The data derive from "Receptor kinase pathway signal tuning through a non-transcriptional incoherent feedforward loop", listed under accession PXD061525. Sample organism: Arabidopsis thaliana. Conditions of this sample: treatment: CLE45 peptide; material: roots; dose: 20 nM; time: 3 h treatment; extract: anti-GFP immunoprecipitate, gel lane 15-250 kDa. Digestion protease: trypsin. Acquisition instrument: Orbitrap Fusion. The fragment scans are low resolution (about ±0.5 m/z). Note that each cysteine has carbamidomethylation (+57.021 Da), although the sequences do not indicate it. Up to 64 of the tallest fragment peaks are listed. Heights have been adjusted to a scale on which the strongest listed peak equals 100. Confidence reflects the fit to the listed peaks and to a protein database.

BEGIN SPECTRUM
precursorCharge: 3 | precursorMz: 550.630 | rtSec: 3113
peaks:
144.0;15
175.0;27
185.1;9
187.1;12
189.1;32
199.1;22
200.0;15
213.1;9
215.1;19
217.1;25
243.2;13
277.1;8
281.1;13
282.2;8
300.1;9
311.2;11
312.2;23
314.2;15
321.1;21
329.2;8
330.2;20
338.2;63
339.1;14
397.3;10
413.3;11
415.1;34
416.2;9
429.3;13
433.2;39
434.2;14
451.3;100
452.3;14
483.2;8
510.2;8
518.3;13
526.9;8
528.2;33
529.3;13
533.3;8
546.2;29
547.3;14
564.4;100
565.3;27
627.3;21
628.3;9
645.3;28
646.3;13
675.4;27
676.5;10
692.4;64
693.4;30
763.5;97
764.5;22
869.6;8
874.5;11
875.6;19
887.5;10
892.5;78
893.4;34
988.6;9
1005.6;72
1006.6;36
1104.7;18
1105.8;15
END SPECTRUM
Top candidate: DTDTLVLEAQILYR (confident)
Molecular formula: C73H120N18O25
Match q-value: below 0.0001
Measured neutral mass: 1648.868 Da
Order taken from the database: D1-T2, D3-T4
Labelled peaks: y1 = 175.0; a2 = 189.1; b2-18 = 199.1; b2 = 217.1; y2-17 = 321.1; y2 = 338.2; b4-18 = 415.1; b4-18 13C = 416.2; b4 = 433.2; b4 13C = 434.2; y3 = 451.3; y3 13C = 452.3; b5-18 = 528.2; b5-18 13C = 529.3; b5 = 546.2; y4 = 564.4; y4 13C = 565.3; b6-18 = 627.3; b6-18 13C = 628.3; b6 = 645.3; b6 13C = 646.3; y5-17 = 675.4; y5-17 13C = 676.5; y5 = 692.4; y5 13C = 693.4; y6 = 763.5; y6 13C = 764.5; y7-18 = 874.5; b8 = 887.5; y7 = 892.5; y7 13C = 893.4; y8-17 = 988.6; y8 = 1005.6; y8 13C = 1006.6; y9 = 1104.7; y9 13C = 1105.8